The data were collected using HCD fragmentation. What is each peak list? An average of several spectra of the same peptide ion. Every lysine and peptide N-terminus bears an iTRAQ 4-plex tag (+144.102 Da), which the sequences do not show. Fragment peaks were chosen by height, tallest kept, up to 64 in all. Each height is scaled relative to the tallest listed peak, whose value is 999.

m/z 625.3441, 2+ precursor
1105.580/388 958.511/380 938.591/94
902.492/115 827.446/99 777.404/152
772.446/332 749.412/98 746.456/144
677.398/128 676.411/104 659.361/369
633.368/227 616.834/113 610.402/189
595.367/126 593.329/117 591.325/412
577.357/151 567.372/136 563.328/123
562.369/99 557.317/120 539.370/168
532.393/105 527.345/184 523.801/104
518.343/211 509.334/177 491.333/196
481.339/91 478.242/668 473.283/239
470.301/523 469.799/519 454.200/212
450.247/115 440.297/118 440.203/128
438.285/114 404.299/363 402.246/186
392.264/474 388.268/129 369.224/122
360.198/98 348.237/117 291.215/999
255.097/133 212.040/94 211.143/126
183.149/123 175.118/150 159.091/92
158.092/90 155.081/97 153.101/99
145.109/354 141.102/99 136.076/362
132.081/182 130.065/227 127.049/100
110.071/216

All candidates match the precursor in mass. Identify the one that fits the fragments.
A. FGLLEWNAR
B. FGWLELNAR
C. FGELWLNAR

C, which is FGELWLNAR. b and y ions that find a matching peak: 3 for A, 5 for B and 9 for C.

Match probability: 99%
Matched peaks: [(175.118, "y1 +R"), (360.198, "y3 +NA"), (473.283, "y4 +L"), (659.361, "y5 +W"), (772.446, "y6 +L"), (958.511, "y8 +GE"), (478.242, "b3 +FGE"), (591.325, "b4 +L"), (777.404, "b5 +W"), (158.092, "y1-NH3"), (450.247, "a3"), (563.328, "a4"), (749.412, "a5"), (616.834, "precursor-NH3++"), (159.091, "imm. W"), (145.109, "cleaved tag")]